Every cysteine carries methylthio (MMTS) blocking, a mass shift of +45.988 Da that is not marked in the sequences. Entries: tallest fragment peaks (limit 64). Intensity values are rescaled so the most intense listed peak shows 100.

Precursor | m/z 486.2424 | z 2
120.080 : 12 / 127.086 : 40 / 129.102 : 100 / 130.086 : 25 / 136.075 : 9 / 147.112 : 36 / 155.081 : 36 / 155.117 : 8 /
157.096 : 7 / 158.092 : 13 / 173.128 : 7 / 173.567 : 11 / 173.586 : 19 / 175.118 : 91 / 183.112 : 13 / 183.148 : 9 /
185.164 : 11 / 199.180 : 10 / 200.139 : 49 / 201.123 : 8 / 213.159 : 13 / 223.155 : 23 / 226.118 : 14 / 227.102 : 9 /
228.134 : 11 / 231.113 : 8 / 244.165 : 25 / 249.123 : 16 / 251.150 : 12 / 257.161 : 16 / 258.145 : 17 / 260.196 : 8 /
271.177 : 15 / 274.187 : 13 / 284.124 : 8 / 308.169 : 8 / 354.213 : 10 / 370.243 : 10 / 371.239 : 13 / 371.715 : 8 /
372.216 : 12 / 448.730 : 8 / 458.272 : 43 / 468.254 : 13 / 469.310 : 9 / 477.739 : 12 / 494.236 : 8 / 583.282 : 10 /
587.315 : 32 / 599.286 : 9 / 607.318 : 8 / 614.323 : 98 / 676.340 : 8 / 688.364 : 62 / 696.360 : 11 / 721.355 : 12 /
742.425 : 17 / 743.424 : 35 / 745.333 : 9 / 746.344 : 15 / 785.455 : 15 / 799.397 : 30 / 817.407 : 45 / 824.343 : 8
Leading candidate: GPETESPVR (confidence 0.99)
Molecular formula: C40H66N12O16
Precursor mass error: -1.8 ppm
Bonds covered: 7 of 8
Source protein: Peptidyl-prolyl cis-trans isomerase FKBP11 (Fkbp11, Q9D1M7)
Residues: 28-36
Cleavage: one end was not made by the enzyme
Order not shown by the fragments: G1-P2
Matched peaks:
ion	m/z
y1	175.118
y2	274.187
y3	371.239
y4	458.272
y5	587.315
y6	688.364
y7	817.407
b2	155.081
b3	284.124
y1-NH3	158.092
y2-NH3	257.161
y3-NH3	354.213
y7-H2O	799.397
y8-H2O²⁺	448.730
a2	127.086

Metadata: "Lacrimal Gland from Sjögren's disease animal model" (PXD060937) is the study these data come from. Species: Mus musculus. Conditions of this sample: material: lacrimal gland; strain: NOR/LtJ (NOD-derived); health: Sjögren's disease model (dry eye); time: 38 weeks of age; extract: urea lysate, S-Trap tryptic digest. Enzyme: trypsin. Mass spectrometer Orbitrap Fusion ETD, fragmentation HCD.